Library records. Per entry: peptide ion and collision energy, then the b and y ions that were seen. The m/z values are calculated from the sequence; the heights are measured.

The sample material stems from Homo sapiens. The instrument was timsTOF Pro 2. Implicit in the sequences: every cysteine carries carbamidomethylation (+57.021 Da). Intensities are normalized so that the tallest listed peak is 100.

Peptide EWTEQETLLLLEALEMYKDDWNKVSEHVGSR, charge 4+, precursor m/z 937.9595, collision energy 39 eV
1197.063;100 y20(2+),
904.368;83 b7,
316.129;78 b2,
771.374;75 y7,
828.908;75 y14(2+),
1097.023;71 y18(2+),
975.960;66 y16(2+),
649.834;62 y11(2+),
1366.689;45 y23(2+),
803.321;43 b6,
1253.605;38 y21(2+),
1310.147;38 y22(2+),
870.443;37 y8,
1112.581;35 y10,
1132.542;35 y19(2+),
674.278;26 b5,
910.440;22 y15(2+),
499.773;18 y9(2+),
1243.620;17 b10,
1656.809;17 y14,
1040.481;15 y17(2+),
1423.231;15 y24(2+)

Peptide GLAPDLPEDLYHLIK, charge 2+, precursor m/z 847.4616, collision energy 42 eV
1127.609;100 y9,
567.314;42 b6,
1452.773;40 y12,
1240.694;36 y10,
454.230;32 b5,
786.487;31 y6,
510.340;29 y4,
242.150;28 b3,
1030.557;27 y8,
373.281;26 y3,
673.403;18 y5,
901.514;17 y7,
1355.721;8 y11

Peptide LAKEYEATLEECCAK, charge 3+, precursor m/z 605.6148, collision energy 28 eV
538.211;100 y4,
1019.541;98 b9,
796.296;96 y6,
403.208;88 b7(2+),
574.795;86 b10(2+),
906.457;81 b8,
1210.508;81 y10,
667.254;74 y5,
605.329;46 b5,
909.380;44 y7,
805.409;42 b7,
505.718;39 y8(2+),
734.372;39 b6,
378.181;23 y3,
1010.428;21 y8,
367.690;19 b6(2+)

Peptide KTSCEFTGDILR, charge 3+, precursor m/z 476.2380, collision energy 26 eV
573.336;100 y5,
606.255;53 b5,
401.287;45 y3,
477.213;33 b4,
950.494;26 y8,
1026.420;18 b9,
753.324;16 b6,
516.314;15 y4,
674.383;12 y6,
317.182;8 b3

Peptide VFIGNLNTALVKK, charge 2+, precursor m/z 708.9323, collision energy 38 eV
247.144;100 b2,
773.488;98 y7,
659.445;90 y6,
275.208;83 y2,
374.276;83 y3,
1170.720;66 y11,
1057.636;47 y10,
1000.615;38 y9,
360.228;34 b3,
558.397;34 y5,
886.572;21 y8,
487.360;19 y4,
644.377;19 b6,
531.293;17 b5

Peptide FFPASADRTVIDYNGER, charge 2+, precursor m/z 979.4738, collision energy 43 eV
638.289;100 y5,
1205.631;69 b11,
1483.722;51 b13,
1320.658;37 b12,
965.469;12 y8,
892.431;10 b8

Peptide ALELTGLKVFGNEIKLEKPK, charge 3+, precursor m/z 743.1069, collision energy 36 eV
957.575;100 y17(2+),
651.874;63 y11(2+),
686.877;63 b13(2+),
578.340;52 y10(2+),
901.033;52 y16(2+),
371.745;52 y6(2+),
925.572;50 b9,
428.287;48 y7(2+),
427.255;48 b4,
743.419;48 b14(2+),
528.303;47 b5,
1022.096;45 y18(2+),
742.482;40 y6,
549.830;39 y9(2+),
698.408;39 b7,
855.566;39 y7,
372.261;38 y3,
585.324;38 b6,
821.998;34 y14(2+),
850.509;34 y15(2+),
701.409;30 y12(2+),
244.166;29 y2,
992.578;28 b18(2+),
413.755;27 b8(2+),
501.303;25 y4,
1072.640;22 b10,
1155.673;20 y10,
765.456;20 y13(2+),
928.530;19 b17(2+),
1243.704;18 b12,
314.171;11 b3,
864.009;11 b16(2+),
1129.662;10 b11,
1529.905;10 y13,
614.387;9 y5,
984.609;9 y8,
1302.742;9 y11

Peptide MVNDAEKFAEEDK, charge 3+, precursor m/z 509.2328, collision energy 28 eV
866.425;100 y7,
591.270;89 y10(2+),
697.825;88 y12(2+),
520.225;82 y4,
460.186;79 b4,
648.291;79 y11(2+),
591.262;69 y5,
738.330;64 y6,
262.140;58 y2,
533.756;49 y9(2+),
1066.505;43 y9,
1181.532;36 y10,
391.182;28 y3,
498.238;14 y8(2+)

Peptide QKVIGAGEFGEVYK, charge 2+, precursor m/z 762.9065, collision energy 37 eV
742.377;100 y6,
1169.584;72 y11,
783.436;68 b8,
1056.500;67 y10,
871.420;62 y7,
526.335;56 b5,
356.229;53 b3,
928.441;50 y8,
1215.637;50 b12,
1378.700;42 b13,
999.478;36 y9,
469.313;32 b4,
1268.652;18 y12,
310.176;15 y2,
595.309;15 y5

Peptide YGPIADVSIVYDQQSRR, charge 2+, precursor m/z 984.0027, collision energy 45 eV
674.369;100 y5,
1051.528;73 y8,
916.477;63 b9,
617.293;55 b6,
789.396;52 y6,
1536.776;48 y13,
1251.644;42 y10,
418.252;38 y3,
952.460;35 y7,
1178.609;22 b11,
716.361;17 b7,
1293.636;17 b12

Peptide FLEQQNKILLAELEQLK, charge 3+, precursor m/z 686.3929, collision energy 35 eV
759.425;100 y6,
630.382;80 y5,
501.274;47 b8(2+),
943.546;41 y8,
517.298;38 y4,
585.361;36 y10(2+),
646.320;35 b5,
706.430;34 y12(2+),
1114.625;32 b9,
830.462;31 y7,
899.009;31 y15(2+),
899.491;29 b15(2+),
1056.630;26 y9,
888.457;24 b7,
760.362;21 b6,
261.160;14 b2,
390.202;14 b3,
444.732;14 b7(2+),
1169.714;13 y10,
260.197;12 y2,
955.552;8 y16(2+),
518.261;7 b4,
557.816;7 b9(2+),
1001.541;7 b8,
388.255;6 y3,
714.398;6 b12(2+),
770.459;6 y13(2+),
834.488;6 y14(2+),
1227.710;6 b10